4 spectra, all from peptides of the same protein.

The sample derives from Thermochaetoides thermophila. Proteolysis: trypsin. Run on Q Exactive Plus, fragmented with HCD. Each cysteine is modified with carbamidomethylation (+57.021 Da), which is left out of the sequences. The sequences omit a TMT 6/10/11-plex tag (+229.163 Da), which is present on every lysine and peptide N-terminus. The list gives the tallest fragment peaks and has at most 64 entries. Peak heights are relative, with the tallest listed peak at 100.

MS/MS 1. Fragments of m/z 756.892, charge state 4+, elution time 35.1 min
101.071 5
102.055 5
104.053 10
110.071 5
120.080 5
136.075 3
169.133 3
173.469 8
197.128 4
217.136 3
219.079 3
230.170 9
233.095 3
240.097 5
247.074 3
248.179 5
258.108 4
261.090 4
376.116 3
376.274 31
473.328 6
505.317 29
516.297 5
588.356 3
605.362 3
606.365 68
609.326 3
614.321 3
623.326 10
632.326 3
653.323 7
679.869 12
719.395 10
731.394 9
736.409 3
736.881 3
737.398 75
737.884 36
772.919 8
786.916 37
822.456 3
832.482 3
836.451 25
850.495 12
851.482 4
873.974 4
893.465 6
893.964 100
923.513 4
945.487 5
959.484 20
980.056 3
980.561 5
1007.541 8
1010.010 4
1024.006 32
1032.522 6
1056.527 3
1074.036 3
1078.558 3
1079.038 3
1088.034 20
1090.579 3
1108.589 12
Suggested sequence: ECLVYLTHLDVVDMEQIMTEK, 0.99
Assignments: 101.071 is Q immonium; 102.055 is E immonium; 104.053 is M immonium; 110.071 is H immonium; 136.075 is Y immonium; 219.079 is int(DM-CO); 230.170 is whole tag; 233.095 is int(MT); 240.097 is int(EQ-H2O); 247.074 is int(DM); 258.108 is int(EQ); 261.090 is int(ME); 376.116 is int(DME); 376.274 is y1; 505.317 is y2; 588.356 is y3-H2O; 606.365 is y3; 614.321 is b3-H2O; 623.326 is b8++; 632.326 is b3; 679.869 is b9++; 719.395 is y4-H2O; 731.394 is b4; 737.398 is y4; 786.916 is b11++; 832.482 is y5-H2O; 836.451 is b12++; 850.495 is y5; 893.964 is b13++; 959.484 is b14++; 1007.541 is b6; 1024.006 is b15++; 1079.038 is b16-H2O++; 1088.034 is b16++; 1090.579 is b7-H2O; 1108.589 is b7

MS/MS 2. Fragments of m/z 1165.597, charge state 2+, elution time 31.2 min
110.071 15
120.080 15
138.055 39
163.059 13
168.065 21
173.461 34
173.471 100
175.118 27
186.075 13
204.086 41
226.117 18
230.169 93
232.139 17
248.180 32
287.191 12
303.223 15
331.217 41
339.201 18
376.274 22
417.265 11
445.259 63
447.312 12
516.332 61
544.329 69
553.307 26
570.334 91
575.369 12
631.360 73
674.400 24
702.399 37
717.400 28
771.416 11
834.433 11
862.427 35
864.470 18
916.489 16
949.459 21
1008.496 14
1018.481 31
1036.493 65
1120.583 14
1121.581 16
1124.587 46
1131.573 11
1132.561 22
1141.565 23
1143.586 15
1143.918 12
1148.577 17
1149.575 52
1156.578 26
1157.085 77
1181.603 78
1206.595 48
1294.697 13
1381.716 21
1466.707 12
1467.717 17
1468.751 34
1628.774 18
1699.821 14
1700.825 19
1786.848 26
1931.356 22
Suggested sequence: TNVSACSSIGPYFFPQIGR, 0.99
Assignments: 120.080 is F immonium; 175.118 is y1; 226.117 is int(PQ); 230.169 is whole tag; 232.139 is y2; 303.223 is a1; 331.217 is b1; 339.201 is int(PQI); 417.265 is a2; 445.259 is b2; 516.332 is a3; 544.329 is b3; 553.307 is y5-NH3; 570.334 is y5; 631.360 is b4; 674.400 is a5; 702.399 is b5; 717.400 is y6; 834.433 is a6; 862.427 is b6; 864.470 is y7; 949.459 is b7; 1008.496 is a8; 1018.481 is b8-H2O; 1036.493 is b8; 1121.581 is a9; 1124.587 is y9; 1131.573 is b9-H2O; 1149.575 is b9; 1156.578 is p-H2O++; 1157.085 is p-NH3++; 1181.603 is y10; 1206.595 is b10; 1294.697 is y11; 1381.716 is y12; 1466.707 is b12; 1467.717 is b12 13C; 1468.751 is y13; 1628.774 is y14; 1699.821 is y15; 1700.825 is y15 13C; 1786.848 is y16

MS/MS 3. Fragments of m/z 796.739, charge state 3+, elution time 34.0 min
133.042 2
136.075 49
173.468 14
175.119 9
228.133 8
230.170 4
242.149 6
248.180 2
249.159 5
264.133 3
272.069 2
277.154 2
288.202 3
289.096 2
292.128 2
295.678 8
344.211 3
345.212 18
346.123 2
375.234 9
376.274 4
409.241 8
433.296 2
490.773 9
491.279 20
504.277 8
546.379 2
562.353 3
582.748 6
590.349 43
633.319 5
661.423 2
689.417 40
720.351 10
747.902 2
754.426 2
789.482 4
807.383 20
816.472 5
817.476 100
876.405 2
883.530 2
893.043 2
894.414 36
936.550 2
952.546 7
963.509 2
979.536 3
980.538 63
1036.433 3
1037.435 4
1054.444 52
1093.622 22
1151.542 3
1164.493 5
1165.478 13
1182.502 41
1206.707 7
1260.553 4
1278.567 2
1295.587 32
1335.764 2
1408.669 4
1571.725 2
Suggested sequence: NFVVQYILQCSSSEESLR, 0.99
Assignments: 133.042 is C(cam) immonium; 136.075 is Y immonium; 175.119 is y1; 228.133 is int(VQ); 230.170 is whole tag; 242.149 is int(LQ); 249.159 is int(YI-CO); 264.133 is int(QY-CO); 277.154 is int(YI); 288.202 is y2; 289.096 is int(QC); 292.128 is int(QY); 344.211 is b1; 346.123 is int(SEE); 375.234 is y3; 491.279 is b2; 504.277 is y4; 562.353 is a3; 582.748 is y10-H2O++; 590.349 is b3; 633.319 is y5; 661.423 is a4; 689.417 is b4; 720.351 is y6; 789.482 is a5; 807.383 is y7; 817.476 is b5; 876.405 is y8-H2O; 894.414 is y8; 952.546 is a6; 963.509 is b6-NH3; 980.538 is b6; 1036.433 is y9-H2O; 1037.435 is y9-H2O 13C; 1054.444 is y9; 1093.622 is b7; 1164.493 is y10-H2O; 1165.478 is y10-NH3; 1182.502 is y10; 1206.707 is b8; 1278.567 is y11-NH3; 1295.587 is y11; 1408.669 is y12; 1571.725 is y13

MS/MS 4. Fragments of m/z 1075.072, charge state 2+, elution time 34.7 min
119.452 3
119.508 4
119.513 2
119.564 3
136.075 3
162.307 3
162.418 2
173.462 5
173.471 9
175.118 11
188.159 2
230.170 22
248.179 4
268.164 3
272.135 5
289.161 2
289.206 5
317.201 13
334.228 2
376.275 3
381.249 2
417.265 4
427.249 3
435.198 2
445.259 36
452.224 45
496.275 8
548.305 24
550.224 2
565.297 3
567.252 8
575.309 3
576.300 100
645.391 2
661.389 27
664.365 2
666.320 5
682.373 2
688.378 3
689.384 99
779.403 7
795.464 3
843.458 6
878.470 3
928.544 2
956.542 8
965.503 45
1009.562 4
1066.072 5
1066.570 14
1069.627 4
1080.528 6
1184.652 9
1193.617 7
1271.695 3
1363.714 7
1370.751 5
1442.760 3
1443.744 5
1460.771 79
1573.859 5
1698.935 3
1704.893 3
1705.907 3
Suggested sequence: SQMIPGLLDSVLVDYNR, 0.90
Assignments: 136.075 is Y immonium; 175.118 is y1; 230.170 is whole tag; 268.164 is int(IPG); 272.135 is y2-NH3; 289.161 is y2; 289.206 is a1; 317.201 is b1; 381.249 is int(IPGL); 417.265 is a2; 427.249 is b2-H2O; 435.198 is y3-NH3; 445.259 is b2; 452.224 is y3; 496.275 is int(PGLLD); 548.305 is a3; 550.224 is y4-NH3; 567.252 is y4; 576.300 is b3; 661.389 is a4; 666.320 is y5; 689.384 is b4; 779.403 is y6; 843.458 is b6; 878.470 is y7; 928.544 is a7; 956.542 is b7; 965.503 is y8; 1066.072 is p-H2O++; 1066.570 is p-NH3++; 1069.627 is b8; 1080.528 is y9; 1184.652 is b9; 1193.617 is y10; 1271.695 is b10; 1363.714 is y12; 1370.751 is b11; 1442.760 is y13-H2O; 1443.744 is y13-NH3; 1460.771 is y13; 1573.859 is y14; 1704.893 is y15; 1705.907 is y15 13C

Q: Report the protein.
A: Exportin-1 C-terminal domain-containing protein (CTHT_0002400, G0RZB7, Chaetomium thermophilum).

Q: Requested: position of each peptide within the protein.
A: NFVVQYILQCSSSEESLR (50-67), ECLVYLTHLDVVDMEQIMTEK (422-442), TNVSACSSIGPYFFPQIGR (657-675), SQMIPGLLDSVLVDYNR (737-753).

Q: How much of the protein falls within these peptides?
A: Sequence coverage: 75/1043 residues, 7%.